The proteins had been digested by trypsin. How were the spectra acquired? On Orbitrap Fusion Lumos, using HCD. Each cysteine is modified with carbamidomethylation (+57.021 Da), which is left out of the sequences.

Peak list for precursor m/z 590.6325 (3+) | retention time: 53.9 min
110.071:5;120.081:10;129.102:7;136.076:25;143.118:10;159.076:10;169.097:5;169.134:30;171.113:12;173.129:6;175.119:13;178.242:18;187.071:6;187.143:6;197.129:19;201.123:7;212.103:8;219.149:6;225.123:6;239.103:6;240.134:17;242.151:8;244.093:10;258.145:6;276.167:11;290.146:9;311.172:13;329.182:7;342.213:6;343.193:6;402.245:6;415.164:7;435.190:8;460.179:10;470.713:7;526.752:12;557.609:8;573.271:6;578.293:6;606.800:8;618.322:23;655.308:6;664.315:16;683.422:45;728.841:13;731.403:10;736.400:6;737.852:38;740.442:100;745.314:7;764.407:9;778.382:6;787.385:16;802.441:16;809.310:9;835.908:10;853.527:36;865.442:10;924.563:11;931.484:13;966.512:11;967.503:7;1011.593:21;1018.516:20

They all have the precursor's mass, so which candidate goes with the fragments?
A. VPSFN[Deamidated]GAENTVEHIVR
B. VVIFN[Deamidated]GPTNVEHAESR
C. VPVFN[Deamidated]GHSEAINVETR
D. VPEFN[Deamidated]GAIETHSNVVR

Option C, VPVFN[Deamidated]GHSEAINVETR. Tally of matched b and y ions: 4 for A, 2 for B, 14 for C and 4 for D.

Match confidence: very strong
Assigned peaks: 110.071 Imm-H | 120.081 Imm-F | 169.134 a2 | 175.119 y1 | 197.129 b2 | 276.167 y2 | 557.609 y15+++ | 578.293 y10++ | 606.800 y11++ | 618.322 y5 | 655.308 y12-H2O++ | 664.315 y12++ | 728.841 y13-H2O++ | 731.403 y6 | 737.852 y13++ | 778.382 y14-H2O++ | 787.385 y14++ | 802.441 y7 | 835.908 y15++ | 931.484 y8 | 1018.516 y9